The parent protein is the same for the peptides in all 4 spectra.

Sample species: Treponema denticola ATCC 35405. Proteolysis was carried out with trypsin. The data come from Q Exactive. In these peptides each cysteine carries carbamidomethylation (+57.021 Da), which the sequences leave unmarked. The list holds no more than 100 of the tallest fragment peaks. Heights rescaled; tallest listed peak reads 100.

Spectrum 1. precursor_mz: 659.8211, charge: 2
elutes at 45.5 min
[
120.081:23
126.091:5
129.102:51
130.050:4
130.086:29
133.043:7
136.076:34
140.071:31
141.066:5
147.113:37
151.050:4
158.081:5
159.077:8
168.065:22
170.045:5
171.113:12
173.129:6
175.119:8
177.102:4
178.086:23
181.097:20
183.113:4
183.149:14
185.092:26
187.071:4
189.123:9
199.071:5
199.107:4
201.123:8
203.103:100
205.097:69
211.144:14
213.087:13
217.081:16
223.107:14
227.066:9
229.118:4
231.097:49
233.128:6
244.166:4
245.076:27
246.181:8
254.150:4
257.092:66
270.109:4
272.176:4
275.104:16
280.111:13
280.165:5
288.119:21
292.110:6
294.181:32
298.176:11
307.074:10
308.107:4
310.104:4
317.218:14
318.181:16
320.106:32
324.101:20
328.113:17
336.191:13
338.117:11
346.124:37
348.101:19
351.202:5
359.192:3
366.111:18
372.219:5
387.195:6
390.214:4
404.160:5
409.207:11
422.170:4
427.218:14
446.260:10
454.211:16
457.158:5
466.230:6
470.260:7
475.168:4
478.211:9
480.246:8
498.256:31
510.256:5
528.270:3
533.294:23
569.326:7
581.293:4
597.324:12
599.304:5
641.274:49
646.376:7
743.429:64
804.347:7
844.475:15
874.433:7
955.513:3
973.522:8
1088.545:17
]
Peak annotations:
mz,ion
147.113,y1
246.181,y2
317.218,y3
446.260,y4
533.294,y5
646.376,y6
743.429,y7
372.219,y7^2+
844.475,y8
973.522,y9
1088.545,y10
231.097,b2
346.124,b3
475.168,b4
129.102,y1-H2O
130.086,y1-NH3
955.513,y9-H2O
213.087,b2-H2O
328.113,b3-H2O
457.158,b4-H2O
203.103,a2
270.109,internal-SEA-H2O
280.165,internal-PLS-H2O
288.119,internal-SEA
298.176,internal-PLS
427.218,internal-PLSE
498.256,internal-PLSEA
597.324,internal-PLSEAV
Matches:
- TEDETPLSEAVK: 99%

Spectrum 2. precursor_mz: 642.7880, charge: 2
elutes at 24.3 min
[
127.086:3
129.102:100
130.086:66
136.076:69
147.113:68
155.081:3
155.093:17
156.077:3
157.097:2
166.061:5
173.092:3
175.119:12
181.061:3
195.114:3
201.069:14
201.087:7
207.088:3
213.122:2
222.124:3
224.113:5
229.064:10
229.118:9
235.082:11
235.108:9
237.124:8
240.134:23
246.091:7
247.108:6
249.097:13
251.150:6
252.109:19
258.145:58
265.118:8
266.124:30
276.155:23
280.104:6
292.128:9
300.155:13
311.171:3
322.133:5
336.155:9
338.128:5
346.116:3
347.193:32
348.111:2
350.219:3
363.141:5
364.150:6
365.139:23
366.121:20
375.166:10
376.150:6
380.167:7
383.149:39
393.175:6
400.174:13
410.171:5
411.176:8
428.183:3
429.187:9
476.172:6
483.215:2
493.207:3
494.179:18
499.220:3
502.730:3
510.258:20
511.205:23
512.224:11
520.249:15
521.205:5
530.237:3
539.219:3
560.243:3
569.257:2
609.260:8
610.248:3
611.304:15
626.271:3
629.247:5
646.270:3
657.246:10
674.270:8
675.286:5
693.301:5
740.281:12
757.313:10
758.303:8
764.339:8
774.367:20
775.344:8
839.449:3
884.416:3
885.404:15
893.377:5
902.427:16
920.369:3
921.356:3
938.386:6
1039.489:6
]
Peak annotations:
mz,ion
147.113,y1
276.155,y2
347.193,y3
510.258,y4
611.304,y5
774.367,y6
902.427,y7
1039.489,y8
520.249,y8^2+
246.091,b2
383.149,b3
511.205,b4
674.270,b5
938.386,b7
129.102,y1-H2O
130.086,y1-NH3
258.145,y2-H2O
884.416,y7-H2O
885.404,y7-NH3
229.064,b2-NH3
365.139,b3-H2O
366.121,b3-NH3
494.179,b4-NH3
657.246,b5-NH3
757.313,b6-H2O
758.303,b6-NH3
920.369,b7-H2O
921.356,b7-NH3
483.215,a4
173.092,internal-AE-CO
201.087,internal-AE
224.113,internal-NH-CO
235.108,internal-YA
237.124,internal-YT-CO
247.108,internal-YT-H2O
252.109,internal-NH
265.118,internal-YT
266.124,internal-HQ
292.128,internal-QY
336.155,internal-TYA
364.150,internal-YAE
375.166,internal-QYT-H2O
380.167,internal-NHQ
393.175,internal-QYT
410.171,internal-YTY-H2O
428.183,internal-YTY
429.187,internal-HQY
499.220,internal-YTYA
530.237,internal-HQYT
136.076,immonium Y
Matches:
- MNHQYTYAEK: 99%

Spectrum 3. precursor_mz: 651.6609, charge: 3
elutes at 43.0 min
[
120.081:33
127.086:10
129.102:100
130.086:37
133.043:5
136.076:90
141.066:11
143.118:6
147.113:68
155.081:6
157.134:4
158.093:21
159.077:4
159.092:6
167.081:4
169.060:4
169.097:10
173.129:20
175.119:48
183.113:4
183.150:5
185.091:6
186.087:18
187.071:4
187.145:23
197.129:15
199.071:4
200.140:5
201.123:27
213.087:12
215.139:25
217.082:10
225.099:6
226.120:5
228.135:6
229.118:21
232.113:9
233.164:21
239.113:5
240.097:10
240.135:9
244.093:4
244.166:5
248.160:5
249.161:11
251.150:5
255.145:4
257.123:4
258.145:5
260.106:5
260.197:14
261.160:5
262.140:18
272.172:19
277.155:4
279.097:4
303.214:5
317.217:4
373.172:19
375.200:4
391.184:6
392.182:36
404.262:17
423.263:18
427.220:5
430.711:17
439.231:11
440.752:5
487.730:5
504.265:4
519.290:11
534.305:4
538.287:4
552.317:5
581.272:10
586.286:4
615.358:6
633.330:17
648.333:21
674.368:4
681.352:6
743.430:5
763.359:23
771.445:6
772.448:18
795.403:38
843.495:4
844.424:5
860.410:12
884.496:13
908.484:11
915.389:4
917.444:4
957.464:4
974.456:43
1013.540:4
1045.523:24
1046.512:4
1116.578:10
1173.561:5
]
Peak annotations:
mz,ion
175.119,y1
303.214,y2
404.262,y3
519.290,y4
648.333,y5
763.359,y6
860.410,y7
430.711,y7^2+
917.444,y8
974.456,y9
487.730,y9^2+
215.139,b2
439.231,b4
552.317,b5
681.352,b6
795.403,b7
908.484,b8
158.093,y1-NH3
197.129,b2-H2O
534.305,b5-H2O
538.287,b11-H2O^2+
187.145,a2
186.087,internal-AGG
Matches:
- TLSHLENLAGGPDEDTKR: 99%

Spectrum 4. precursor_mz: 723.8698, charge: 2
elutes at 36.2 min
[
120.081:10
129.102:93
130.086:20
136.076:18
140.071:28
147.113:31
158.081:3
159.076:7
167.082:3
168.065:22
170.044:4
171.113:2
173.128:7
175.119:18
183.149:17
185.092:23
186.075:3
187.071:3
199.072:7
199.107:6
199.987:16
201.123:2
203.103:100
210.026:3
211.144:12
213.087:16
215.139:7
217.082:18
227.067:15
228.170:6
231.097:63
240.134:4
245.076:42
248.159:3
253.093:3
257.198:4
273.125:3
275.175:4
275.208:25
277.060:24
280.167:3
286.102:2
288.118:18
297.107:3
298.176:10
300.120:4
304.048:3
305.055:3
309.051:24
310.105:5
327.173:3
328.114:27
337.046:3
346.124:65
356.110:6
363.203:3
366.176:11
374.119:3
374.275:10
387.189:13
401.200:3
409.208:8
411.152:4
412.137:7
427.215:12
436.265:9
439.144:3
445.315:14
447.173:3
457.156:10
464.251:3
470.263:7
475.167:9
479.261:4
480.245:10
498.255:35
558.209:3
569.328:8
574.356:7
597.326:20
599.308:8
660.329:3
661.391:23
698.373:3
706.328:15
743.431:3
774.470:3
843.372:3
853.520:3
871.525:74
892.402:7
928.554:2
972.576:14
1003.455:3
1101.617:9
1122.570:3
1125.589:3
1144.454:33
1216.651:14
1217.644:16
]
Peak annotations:
mz,ion
147.113,y1
275.208,y2
374.275,y3
445.315,y4
574.356,y5
661.391,y6
774.470,y7
871.525,y8
436.265,y8^2+
972.576,y9
1101.617,y10
1216.651,y11
231.097,b2
346.124,b3
475.167,b4
129.102,y1-H2O
130.086,y1-NH3
257.198,y2-H2O
853.520,y8-H2O
213.087,b2-H2O
328.114,b3-H2O
457.156,b4-H2O
558.209,b5-H2O
203.103,a2
447.173,a4
171.113,internal-AV
173.128,internal-LS-CO
183.149,internal-PL-CO
199.072,internal-SE-H2O
199.107,internal-TP
201.123,internal-LS
211.144,internal-PL
217.082,internal-SE
227.067,internal-ED-H2O
228.170,internal-VK
245.076,internal-ED
280.167,internal-PLS-H2O
288.118,internal-SEA
298.176,internal-PLS
356.110,internal-EDE-H2O
374.119,internal-EDE
387.189,internal-SEAV
401.200,internal-LSEA
498.255,internal-PLSEA
597.326,internal-PLSEAV
1217.644,y11 isotope
Matches:
- TEDETPLSEAVKK: 99%

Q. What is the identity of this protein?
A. Histidine--tRNA ligase (hisS, P60920).

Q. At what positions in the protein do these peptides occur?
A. TLSHLENLAGGPDEDTKR (235-252), MNHQYTYAEK (385-394), TEDETPLSEAVK (430-441), TEDETPLSEAVKK (430-442).

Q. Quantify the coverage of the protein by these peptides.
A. 41 of the 448 residues, or 9%.